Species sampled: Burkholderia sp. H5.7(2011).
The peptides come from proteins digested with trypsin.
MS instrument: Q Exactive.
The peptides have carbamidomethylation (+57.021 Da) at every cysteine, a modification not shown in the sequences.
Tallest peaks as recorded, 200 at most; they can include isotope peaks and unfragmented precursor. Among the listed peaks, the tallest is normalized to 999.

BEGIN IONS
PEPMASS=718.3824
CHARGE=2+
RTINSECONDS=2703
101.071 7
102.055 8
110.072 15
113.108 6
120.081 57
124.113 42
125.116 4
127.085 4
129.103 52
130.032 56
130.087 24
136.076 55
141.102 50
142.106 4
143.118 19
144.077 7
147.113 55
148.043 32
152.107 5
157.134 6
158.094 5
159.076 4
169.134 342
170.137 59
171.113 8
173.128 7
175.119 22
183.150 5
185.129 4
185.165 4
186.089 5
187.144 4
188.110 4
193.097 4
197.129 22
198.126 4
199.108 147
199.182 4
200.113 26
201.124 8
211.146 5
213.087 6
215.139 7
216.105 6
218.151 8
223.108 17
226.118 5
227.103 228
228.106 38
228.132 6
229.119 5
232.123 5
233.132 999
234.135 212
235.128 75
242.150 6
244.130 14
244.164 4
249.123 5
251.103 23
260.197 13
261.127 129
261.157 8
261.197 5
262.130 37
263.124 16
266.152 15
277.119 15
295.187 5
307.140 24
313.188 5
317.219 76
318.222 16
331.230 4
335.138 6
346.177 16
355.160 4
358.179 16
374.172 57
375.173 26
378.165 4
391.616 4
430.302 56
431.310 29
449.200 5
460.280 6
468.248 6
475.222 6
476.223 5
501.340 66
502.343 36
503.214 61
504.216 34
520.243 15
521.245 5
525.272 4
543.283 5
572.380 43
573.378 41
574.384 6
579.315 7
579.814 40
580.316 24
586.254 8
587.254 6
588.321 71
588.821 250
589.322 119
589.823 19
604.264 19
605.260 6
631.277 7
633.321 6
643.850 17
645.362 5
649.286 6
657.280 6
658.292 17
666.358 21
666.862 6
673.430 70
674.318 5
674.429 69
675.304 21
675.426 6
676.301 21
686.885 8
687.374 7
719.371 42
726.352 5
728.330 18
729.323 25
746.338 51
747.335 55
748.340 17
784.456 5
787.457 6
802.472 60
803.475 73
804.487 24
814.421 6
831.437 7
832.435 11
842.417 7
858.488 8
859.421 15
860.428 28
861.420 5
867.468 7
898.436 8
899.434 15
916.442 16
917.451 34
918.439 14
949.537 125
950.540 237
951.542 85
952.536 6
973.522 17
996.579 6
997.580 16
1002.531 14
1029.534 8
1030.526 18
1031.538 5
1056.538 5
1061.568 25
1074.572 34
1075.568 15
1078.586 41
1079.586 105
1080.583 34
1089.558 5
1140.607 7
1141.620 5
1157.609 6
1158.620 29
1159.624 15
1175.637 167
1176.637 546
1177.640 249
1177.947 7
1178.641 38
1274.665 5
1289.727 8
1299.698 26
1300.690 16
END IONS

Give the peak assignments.
| m/z | ion |
|---|---|
| 147.113 | y1 |
| 260.197 | y2 |
| 317.219 | y3 |
| 430.302 | y4 |
| 501.340 | y5 |
| 572.380 | y6 |
| 673.430 | y7 |
| 802.472 | y8 |
| 949.537 | y9 |
| 1078.586 | y10 |
| 1175.637 | y11 |
| 588.321 | y11++ |
| 261.127 | b2 |
| 358.179 | b3 |
| 129.103 | y1-H2O |
| 130.087 | y1-NH3 |
| 784.456 | y8-H2O |
| 1061.568 | y10-NH3 |
| 1157.609 | y11-H2O |
| 1158.620 | y11-NH3 |
| 579.315 | y11-H2O++ |
| 579.814 | y11-NH3++ |
| 197.129 | b2-CH4SO |
| 233.132 | a2 |
| 143.118 | internal LG-CO |
| 157.134 | internal AL-CO |
| 171.113 | internal LG |
| 183.150 | internal LP-CO |
| 185.129 | internal AL |
| 199.108 | internal PE-CO |
| 211.146 | internal LP |
| 226.118 | internal TAA-H2O |
| 227.103 | internal PE |
| 242.150 | internal ALG |
| 244.130 | internal TAA |
| 249.123 | internal EF-CO |
| 277.119 | internal EF |
| 313.188 | internal AALG |
| 374.172 | internal PEF |
| 378.165 | internal FET |
| 503.214 | internal PEFE |
| 604.264 | internal PEFET |
| 675.304 | internal PEFETA |
| 102.055 | imm E |
| 120.081 | imm F |
| 200.113 | internal PE-CO isotope |
| 228.106 | internal PE isotope |
| 234.135 | a2 isotope |
| 261.197 | y2 isotope |
| 262.130 | b2 isotope |
| 318.222 | y3 isotope |
| 375.173 | internal PEF isotope |
| 431.310 | y4 isotope |
| 502.343 | y5 isotope |
| 504.216 | internal PEFE isotope |
| 580.316 | y11-NH3++ isotope |
| 1159.624 | y11-NH3 isotope |

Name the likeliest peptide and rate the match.
* M(ox)LPEFETAALGLK, confident